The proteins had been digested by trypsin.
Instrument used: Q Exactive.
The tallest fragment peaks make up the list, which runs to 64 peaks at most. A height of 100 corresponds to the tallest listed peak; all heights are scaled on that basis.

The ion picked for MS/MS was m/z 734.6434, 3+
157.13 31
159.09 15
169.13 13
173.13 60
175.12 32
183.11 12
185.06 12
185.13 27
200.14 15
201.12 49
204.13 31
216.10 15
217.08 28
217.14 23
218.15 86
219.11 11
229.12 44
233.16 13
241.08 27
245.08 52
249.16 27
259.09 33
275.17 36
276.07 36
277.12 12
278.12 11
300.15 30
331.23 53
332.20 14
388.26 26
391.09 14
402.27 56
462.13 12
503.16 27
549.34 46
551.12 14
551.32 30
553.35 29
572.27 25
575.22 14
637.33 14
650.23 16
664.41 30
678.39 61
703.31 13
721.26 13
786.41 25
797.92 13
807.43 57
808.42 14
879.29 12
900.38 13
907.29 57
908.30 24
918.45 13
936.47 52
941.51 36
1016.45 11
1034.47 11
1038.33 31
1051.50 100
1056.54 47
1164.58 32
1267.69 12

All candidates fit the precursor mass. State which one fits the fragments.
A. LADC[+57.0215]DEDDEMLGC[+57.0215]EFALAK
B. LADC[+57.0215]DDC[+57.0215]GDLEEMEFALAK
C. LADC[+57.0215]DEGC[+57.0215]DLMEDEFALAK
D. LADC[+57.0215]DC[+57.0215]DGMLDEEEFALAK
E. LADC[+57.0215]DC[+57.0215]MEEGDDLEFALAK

(D)
The b and y ions that match come to 9 for A, 10 for B, 9 for C, 15 for D and 9 for E.

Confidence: 0.99
Labelled peaks: y9 = 1051.50, y2 = 218.15, y6 = 678.39, b8 = 907.29, y7 = 807.43, y4 = 402.27, y3 = 331.23, y8 = 936.47, internal DE = 245.08, y2-NH3 = 201.12, y5 = 549.34, internal LD = 229.12, internal DC[+57.0215] = 276.07, y5 2+ = 275.17, internal EE = 259.09, y10 = 1164.58, b9 = 1038.33, a2 = 157.13, b3 = 300.15, internal DE-CO = 217.08, b2 = 185.13, internal DEEE = 503.16, internal EE-H2O = 241.08, y2-H2O = 200.14, internal DC[+57.0215]D = 391.09, internal FAL = 332.20, internal DC[+57.0215]DC[+57.0215] = 551.12, b5 = 575.22, y8-H2O = 918.45, internal EF = 277.12, internal ADC[+57.0215]D = 462.13, y9-NH3 = 1034.47, internal FA = 219.11
Likely also present: IMKGEADAMSLDGGYLYIAGK/3 at m/z 735.04, with y2 = 204.13, y4 = 388.26, y6 = 664.41, y9 = 941.51, y10 = 1056.54